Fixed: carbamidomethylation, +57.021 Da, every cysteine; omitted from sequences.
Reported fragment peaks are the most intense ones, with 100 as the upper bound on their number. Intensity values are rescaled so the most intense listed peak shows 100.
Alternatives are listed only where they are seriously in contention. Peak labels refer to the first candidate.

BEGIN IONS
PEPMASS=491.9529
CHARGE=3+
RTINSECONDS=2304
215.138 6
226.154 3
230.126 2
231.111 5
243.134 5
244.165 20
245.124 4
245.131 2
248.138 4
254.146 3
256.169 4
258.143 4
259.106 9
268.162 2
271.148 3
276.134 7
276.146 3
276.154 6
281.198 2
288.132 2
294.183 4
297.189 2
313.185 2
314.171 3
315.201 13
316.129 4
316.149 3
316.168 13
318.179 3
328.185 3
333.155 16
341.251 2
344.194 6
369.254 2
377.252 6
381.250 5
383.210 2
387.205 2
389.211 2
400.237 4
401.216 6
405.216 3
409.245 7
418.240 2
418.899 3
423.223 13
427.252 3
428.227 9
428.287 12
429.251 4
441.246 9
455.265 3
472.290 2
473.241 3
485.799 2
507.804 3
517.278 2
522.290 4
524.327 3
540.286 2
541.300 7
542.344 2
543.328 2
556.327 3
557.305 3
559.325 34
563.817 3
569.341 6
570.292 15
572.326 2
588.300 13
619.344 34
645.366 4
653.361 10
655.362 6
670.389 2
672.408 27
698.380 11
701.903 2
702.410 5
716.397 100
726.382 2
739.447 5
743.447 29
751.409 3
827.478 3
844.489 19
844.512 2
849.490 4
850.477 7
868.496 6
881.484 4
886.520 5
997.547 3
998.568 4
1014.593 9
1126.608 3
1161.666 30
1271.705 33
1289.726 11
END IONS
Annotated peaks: y2 +EK at 276.15; y3 +F at 423.22; y4 +V at 522.29; y5 +P at 619.34; y6 +P at 716.40; y7 +K at 844.49; y9 +GI at 1014.59; y9^2 at 507.80; y10 +F at 1161.67; y11 +Q at 1289.73; y11^2 at 645.37; y12^2 +L at 701.90; b3 +ALQ at 313.19; b5 +FG at 517.28; y2-H2O at 258.14; y3-H2O at 405.22; y6-H2O at 698.38; y7-NH3 at 827.48; y10-H2O^2 at 572.33; y11-H2O at 1271.71; b12-H2O^2 at 655.36; internal-PPV at 294.18; internal-FGI at 318.18; internal-QFG at 333.16; internal-PVF at 344.19; internal-PPVF at 441.25; internal-PVFE at 473.24; internal-PPVFE at 570.29
Top hit: ALQFGIKPPVFEK
Confidence: 0.99
Modifications: none; Formula: C72H112N16O17; Calculated monoisotopic mass: 1472.8391 Da; Error: -1.5 ppm; Intensity explained: 47%; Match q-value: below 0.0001; Source protein: Lon protease (lon, B8GX12); Position in protein: 644-656; Observed mass: 1472.837 Da; Order not fixed by the main ion series: E12-K13

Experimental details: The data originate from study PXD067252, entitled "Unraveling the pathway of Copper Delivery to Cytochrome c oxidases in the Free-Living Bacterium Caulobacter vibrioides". Biological source: Caulobacter vibrioides NA1000. Sample conditions: strain: NA1000; material: whole cells. Peptides were generated by digestion with trypsin. Instrument: timsTOF Pro.